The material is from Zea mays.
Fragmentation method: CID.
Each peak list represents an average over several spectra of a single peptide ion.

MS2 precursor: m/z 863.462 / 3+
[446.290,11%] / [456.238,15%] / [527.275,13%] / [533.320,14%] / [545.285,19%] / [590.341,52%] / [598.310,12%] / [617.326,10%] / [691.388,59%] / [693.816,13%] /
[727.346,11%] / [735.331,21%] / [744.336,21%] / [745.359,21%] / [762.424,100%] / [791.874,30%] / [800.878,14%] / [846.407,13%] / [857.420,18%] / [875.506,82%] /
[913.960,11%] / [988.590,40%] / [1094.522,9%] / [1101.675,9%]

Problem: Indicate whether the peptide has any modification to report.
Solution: No reportable modification.

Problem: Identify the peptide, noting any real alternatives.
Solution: TLTSAAAETFTYETLLIATGSSVIK - confident, 99%

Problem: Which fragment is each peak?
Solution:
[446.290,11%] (y4) / [456.238,15%] (b5-H2O) / [527.275,13%] (b6-H2O) / [533.320,14%] (y5) / [545.285,19%] (b6) / [590.341,52%] (y6) / [598.310,12%] (b7-H2O) / [617.326,10%] (unknown) / [691.388,59%] (y7) / [693.816,13%] (unknown) /
[727.346,11%] (b8-H2O) / [735.331,21%] (unknown) / [744.336,21%] (unknown) / [745.359,21%] (b8) / [762.424,100%] (y8) / [791.874,30%] (unknown) / [800.878,14%] (unknown) / [846.407,13%] (b9) / [857.420,18%] (unknown) / [875.506,82%] (y9) /
[913.960,11%] (unknown) / [988.590,40%] (y10) / [1094.522,9%] (b11) / [1101.675,9%] (y11)

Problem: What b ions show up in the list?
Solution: b6, b8, b9 and b11.

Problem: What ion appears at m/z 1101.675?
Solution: What appears at m/z 1101.675 is y11, namely the last 11 residues (LLIATGSSVIK), charge 1+.

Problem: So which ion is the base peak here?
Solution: That peak, m/z 762.424, is y8: the last 8 residues (ATGSSVIK), charge 1+.